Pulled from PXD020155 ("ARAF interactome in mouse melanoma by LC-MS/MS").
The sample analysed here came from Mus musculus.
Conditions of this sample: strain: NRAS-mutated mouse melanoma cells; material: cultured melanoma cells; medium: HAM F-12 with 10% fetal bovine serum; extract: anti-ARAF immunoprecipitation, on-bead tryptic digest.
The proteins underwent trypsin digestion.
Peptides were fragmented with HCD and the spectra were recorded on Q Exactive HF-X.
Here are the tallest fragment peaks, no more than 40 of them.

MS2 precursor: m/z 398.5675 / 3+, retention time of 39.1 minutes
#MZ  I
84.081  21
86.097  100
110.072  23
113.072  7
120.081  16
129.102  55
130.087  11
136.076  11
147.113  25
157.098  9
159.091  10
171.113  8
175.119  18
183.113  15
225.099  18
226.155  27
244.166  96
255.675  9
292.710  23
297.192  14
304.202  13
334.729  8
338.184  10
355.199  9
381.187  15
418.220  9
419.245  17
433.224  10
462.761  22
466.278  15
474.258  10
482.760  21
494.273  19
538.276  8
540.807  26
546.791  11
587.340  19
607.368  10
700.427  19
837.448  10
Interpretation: LGVSHIITEPK [confident]
Modifications: none | Formula: C54H92N14O16 | Monoisotopic mass: 1192.6816 Da | Precursor error: -0.8 ppm | Bonds covered: 9 of 10 | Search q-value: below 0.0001 | From protein: HECT domain E3 ubiquitin protein ligase 4 (Hectd4, E9Q2E4) | Residues: 640-650 | Protein's organism: Mus musculus | Precursor neutral mass: 1192.681 Da
Ions assigned:
imm. L/I	86.097
y2	244.166
y1-H2O	129.102
y2-H2O	226.155
y10²⁺	540.807
y1	147.113
imm. H	110.072
y8²⁺	462.761
imm. K-NH3	84.081
y5	587.340
y6	700.427
b5	494.273
int SH	225.099
y7²⁺	419.245
int GVSH	381.187
a5	466.278
y1-NH3	130.087
int SHI	338.184
y4	474.258
int GV	157.098
y3-H2O	355.199
b2	171.113